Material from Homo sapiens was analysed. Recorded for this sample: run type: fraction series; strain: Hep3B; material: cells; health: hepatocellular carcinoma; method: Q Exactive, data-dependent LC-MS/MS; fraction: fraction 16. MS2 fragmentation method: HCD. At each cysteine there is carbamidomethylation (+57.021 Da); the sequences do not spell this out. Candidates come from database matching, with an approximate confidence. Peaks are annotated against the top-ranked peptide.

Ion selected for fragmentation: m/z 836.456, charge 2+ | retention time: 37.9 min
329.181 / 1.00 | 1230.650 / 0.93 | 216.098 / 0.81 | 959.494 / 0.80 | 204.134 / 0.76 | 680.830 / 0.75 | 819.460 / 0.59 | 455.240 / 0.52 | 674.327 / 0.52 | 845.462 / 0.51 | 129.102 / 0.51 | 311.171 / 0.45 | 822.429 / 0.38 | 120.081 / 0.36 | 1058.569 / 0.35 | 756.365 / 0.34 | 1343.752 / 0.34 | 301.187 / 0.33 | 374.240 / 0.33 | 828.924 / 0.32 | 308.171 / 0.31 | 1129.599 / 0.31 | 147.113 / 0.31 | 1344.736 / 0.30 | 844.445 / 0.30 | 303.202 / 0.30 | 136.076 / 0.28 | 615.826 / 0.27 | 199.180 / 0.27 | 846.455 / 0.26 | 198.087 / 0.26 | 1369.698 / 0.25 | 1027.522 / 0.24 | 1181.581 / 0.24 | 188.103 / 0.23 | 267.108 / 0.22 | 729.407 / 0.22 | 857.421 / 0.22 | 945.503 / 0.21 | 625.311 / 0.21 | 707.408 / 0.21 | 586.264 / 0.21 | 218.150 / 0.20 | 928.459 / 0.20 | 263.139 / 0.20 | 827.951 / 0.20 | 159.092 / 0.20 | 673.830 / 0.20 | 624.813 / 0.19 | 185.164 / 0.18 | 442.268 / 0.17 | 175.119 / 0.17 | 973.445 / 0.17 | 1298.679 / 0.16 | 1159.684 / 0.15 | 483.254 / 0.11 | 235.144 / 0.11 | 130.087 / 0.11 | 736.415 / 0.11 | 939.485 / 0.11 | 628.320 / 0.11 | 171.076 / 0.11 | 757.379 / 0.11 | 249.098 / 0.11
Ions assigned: 147.113 = y1 +K, 204.134 = y2 +G, 303.202 = y3 +V, 374.240 = y4 +A, 707.408 = y7 +SFV, 822.429 = y8 +D, 959.494 = y9 +H, 1058.569 = y10 +V, 1129.599 = y11 +A, 1230.650 = y12 +T, 615.826 = y12^2+, 216.098 = b2 +NT, 329.181 = b3 +L, 442.268 = b4 +I, 483.254 = b9^2+, 1298.679 = b12 +SFV, 1369.698 = b13 +A, 129.102 = y1-H2O, 130.087 = y1-NH3, 198.087 = b2-H2O, 311.171 = b3-H2O, 188.103 = a2, 301.187 = a3, 827.951 = p-NH3^2+, 308.171 = int AVH, 120.081 = imm(F)
Proposed peptides:
#1 NTLITAVHDSFVAVGK | almost certain, 99%
Modified residues: none
Formula: C75H122N20O23
Intensity explained: 51%
Species: Homo sapiens
Order taken from the database: N1-T2, S10-V12